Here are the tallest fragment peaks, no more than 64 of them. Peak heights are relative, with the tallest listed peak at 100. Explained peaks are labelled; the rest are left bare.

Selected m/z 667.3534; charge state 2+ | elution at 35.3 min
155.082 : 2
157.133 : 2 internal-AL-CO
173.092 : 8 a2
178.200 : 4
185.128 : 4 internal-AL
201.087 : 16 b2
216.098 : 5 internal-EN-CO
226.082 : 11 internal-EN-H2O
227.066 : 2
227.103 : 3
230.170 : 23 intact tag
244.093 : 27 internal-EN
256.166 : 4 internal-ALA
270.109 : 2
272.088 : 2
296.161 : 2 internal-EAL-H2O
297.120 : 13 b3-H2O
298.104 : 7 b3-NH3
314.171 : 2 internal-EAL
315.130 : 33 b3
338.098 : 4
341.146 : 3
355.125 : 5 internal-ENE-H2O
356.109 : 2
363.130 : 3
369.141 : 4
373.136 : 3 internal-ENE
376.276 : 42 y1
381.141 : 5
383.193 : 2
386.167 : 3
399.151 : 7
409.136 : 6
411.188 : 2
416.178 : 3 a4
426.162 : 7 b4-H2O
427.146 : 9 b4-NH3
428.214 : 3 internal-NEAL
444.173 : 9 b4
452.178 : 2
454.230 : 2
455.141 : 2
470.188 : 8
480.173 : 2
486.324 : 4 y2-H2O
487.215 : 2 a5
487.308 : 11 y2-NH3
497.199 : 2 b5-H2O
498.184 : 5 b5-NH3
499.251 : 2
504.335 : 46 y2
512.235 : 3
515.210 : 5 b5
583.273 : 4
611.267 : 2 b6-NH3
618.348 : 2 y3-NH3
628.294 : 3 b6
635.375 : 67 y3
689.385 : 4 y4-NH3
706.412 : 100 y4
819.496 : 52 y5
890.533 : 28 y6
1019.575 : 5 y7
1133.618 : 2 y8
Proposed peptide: AENEALAMQK(tmt)
Confidence in the match: confident, 99%
Mods: a TMT 6/10/11-plex tag on K10
Chemical formula: C53[13C]4H97N14[15N]O19S
Calculated mass: 1332.6910 Da
Precursor mass error: +0.9 ppm
Matched intensity: 88%
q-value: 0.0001
From protein: B-cell receptor-associated protein 31 (Bcap31, Q61335)
Species: Mus musculus

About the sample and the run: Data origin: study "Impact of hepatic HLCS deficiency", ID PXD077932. Taxon: Mus musculus. Recorded for this sample: run type: fraction series; material: liver; genotype: Hlcs floxed; time: 24 h fasted; tmt mix: eGFP-injected control and iCre-injected Hlcs liver knockout; fraction: 7. The digest was prepared with trypsin. For these measurements the instrument was Orbitrap Fusion Lumos and fragmentation was done by HCD.